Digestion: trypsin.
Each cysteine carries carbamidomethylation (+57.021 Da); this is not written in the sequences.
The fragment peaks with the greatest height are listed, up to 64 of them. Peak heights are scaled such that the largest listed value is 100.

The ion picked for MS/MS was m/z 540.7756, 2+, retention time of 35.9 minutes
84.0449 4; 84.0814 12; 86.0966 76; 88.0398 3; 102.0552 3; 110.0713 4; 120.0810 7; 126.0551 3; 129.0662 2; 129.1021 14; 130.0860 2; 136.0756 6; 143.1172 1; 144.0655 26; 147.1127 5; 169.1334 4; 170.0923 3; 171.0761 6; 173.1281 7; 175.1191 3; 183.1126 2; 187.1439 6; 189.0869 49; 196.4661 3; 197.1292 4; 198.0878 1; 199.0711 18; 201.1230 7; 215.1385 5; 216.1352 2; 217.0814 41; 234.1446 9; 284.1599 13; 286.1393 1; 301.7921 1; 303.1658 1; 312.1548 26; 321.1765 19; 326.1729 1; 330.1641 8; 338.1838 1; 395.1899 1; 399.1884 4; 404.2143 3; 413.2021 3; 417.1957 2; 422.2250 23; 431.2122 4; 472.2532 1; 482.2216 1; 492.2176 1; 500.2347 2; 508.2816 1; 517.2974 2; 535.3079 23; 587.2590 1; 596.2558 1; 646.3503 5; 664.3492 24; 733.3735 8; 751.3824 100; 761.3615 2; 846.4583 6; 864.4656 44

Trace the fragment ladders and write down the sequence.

Precursor m/z 540.7756, charge 2+, neutral mass 1079.537 Da.

y series | from C-terminus | start H2O + H+ (19.018):
y1 147.1127: +128.0949 = K
y2 234.1446: +87.0319 = S
y3 321.1765: +87.0319 = S
y4 422.2250: +101.0485 = T
y5 535.3079: +113.0829 = L/I
y6 664.3492: +129.0413 = E
y7 751.3824: +87.0332 = S
y8 864.4656: +113.0832 = L/I
How far from the last y ion to MH+? 216.08 = tentatively D + T, or E + S, order unknown

b ions read from the N-terminal end; the starting point is a proton (1.007):
b2 217.0814: +216.0741 = tentatively D + T, or E + S, order unknown
b3 330.1641: +113.0827 = L/I
b4 417.1957: +87.0316 = S

Result: [gap 216.0741]LSELTSSK, incomplete where a mass is shown. I and L are not distinguished.

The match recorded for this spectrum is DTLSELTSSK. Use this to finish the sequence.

216.0741 Da is DT, whose residues add up to 216.075.
Whole peptide: calculated 1079.535 Da, measured 1079.537.

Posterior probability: 99%
Assignments: 84.0449 (immonium E-H2O), 84.0814 (immonium K-NH3), 86.0966 (immonium L/I), 88.0398 (a1), 102.0552 (immonium E), 129.1021 (y1-H2O), 130.0860 (y1-NH3), 147.1127 (y1), 173.1281 (int. LS-CO), 183.1126 (int. LS-H2O), 187.1439 (int. TL-CO), 189.0869 (a2), 197.1292 (int. TL-H2O), 199.0711 (b2-H2O), 201.1230 (int. LS), 215.1385 (int. TL), 216.1352 (y2-H2O), 217.0814 (b2), 234.1446 (y2), 303.1658 (y3-H2O), 312.1548 (b3-H2O), 321.1765 (y3), 330.1641 (b3), 399.1884 (b4-H2O), 404.2143 (y4-H2O), 417.1957 (b4), 422.2250 (y4), 431.2122 (int. TLSE), 517.2974 (y5-H2O), 535.3079 (y5), 664.3492 (y6), 733.3735 (y7-H2O), 751.3824 (y7), 846.4583 (y8-H2O), 864.4656 (y8)